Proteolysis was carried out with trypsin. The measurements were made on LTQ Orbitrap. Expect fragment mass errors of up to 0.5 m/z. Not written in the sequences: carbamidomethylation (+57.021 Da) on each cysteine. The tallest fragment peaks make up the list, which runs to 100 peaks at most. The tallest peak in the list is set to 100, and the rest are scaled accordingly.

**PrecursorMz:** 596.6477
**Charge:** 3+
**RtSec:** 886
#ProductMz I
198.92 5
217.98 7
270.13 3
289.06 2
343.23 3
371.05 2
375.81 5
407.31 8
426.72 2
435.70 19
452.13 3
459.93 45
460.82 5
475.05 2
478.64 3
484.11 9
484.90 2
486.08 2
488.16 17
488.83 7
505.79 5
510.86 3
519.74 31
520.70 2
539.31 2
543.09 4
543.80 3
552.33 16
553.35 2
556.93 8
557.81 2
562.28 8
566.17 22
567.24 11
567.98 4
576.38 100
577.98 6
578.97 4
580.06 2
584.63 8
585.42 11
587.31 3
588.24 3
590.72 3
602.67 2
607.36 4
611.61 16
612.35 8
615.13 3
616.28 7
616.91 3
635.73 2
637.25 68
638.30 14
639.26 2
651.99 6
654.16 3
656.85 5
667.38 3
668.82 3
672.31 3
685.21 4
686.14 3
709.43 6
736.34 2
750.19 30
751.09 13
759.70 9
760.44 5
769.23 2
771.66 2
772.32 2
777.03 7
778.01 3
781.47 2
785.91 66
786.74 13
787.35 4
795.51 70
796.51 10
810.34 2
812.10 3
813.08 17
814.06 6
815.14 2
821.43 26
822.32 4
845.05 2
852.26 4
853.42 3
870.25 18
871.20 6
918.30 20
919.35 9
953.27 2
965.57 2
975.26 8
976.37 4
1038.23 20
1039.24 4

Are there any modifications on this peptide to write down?
No modifications to list.

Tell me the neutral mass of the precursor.
1786.921 Da, the result of (m/z minus 1.00728) times 3.

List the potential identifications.
VVATDAQQGPALANYAAK (0.99)

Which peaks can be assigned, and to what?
{"198.92": "b2", "217.98": "y2", "270.13": "b3", "371.05": "b4", "435.70": "b9++", "452.13": "y4", "459.93": "y9++", "484.11": "b10++", "486.08": "b5", "488.16": "y10++", "519.74": "b11++", "552.33": "y11++", "566.17": "y5", "576.38": "b12++", "611.61": "b13++", "637.25": "y6", "638.30": "y6 13C", "685.21": "b7", "750.19": "y7 or b15++", "759.70": "y15++", "785.91": "b16++", "795.51": "y16++", "813.08": "b8", "814.06": "b8 13C", "821.43": "y8 or b17++", "870.25": "b9", "871.20": "b9 13C", "918.30": "y9", "919.35": "y9 13C", "975.26": "y10", "976.37": "y10 13C", "1038.23": "b11", "1039.24": "b11 13C"}

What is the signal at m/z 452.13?
The peak at m/z 452.13 is y4: the last 4 residues (YAAK), charge 1+.

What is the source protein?
Branched-chain amino acid ABC transporter substrate-binding protein (C0Q88_17500, A0A2N4TNV7, Ralstonia pickettii), residues 169 to 186; number of other genes with the same peptide: 2.

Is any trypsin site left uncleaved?
None present.